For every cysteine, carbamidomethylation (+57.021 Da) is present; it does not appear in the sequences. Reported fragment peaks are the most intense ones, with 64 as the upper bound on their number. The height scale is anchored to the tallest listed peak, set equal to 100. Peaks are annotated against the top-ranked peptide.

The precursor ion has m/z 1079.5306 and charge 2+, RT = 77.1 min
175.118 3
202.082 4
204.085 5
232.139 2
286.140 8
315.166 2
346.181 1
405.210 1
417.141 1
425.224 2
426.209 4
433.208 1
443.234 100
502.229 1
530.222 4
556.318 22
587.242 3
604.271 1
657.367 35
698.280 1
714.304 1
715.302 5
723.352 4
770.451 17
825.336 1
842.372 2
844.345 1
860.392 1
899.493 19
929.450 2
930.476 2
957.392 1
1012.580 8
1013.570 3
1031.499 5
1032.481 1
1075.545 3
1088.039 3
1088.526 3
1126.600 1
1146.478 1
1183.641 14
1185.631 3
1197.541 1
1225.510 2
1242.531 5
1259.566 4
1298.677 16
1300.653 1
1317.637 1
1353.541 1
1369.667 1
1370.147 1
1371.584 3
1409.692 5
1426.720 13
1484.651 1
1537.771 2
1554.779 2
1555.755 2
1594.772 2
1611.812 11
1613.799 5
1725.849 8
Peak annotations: 175.118 y1 +R | 232.139 y2 +G | 346.181 y3 +N | 443.234 y4 +P | 556.318 y5 +L | 657.367 y6 +T | 770.451 y7 +I | 899.493 y8 +E | 1012.580 y9 +I | 1183.641 y11 +GN | 1298.677 y12 +D | 1426.720 y13 +Q | 1554.779 y14 +Q | 1611.812 y15 +G | 1725.849 y16 +N | 286.140 b3 +GDL | 433.208 b4 +F | 604.271 b6 +NG | 860.392 b8 +QQ | 1146.478 b11 +DGN | 1259.566 b12 +I | 425.224 y4-H2O | 426.209 y4-NH3 | 1409.692 y13-NH3 | 1537.771 y14-NH3 | 1594.772 y15-NH3 | 530.222 b5-NH3 | 587.242 b6-NH3 | 715.302 b7-NH3 | 842.372 b8-H2O | 957.392 b9-H2O | 1242.531 b12-NH3 | 1371.584 b13-NH3 | 1484.651 b14-NH3 | 405.210 a4
Sequence: GDLFNGQQDGNIEITLPNGR (confidence 99%)
Theoretical neutral mass: 2157.0451 Da
Explained intensity: 83%
From protein: Apolipophorins (100120378, A0A7M7G5E8)
Taxon: Nasonia vitripennis
Observed mass: 2157.047 Da

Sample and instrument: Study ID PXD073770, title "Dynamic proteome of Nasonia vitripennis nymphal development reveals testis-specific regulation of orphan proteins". Taxon: Nasonia vitripennis. The protease used was trypsin. Spectrometer: Q Exactive HF.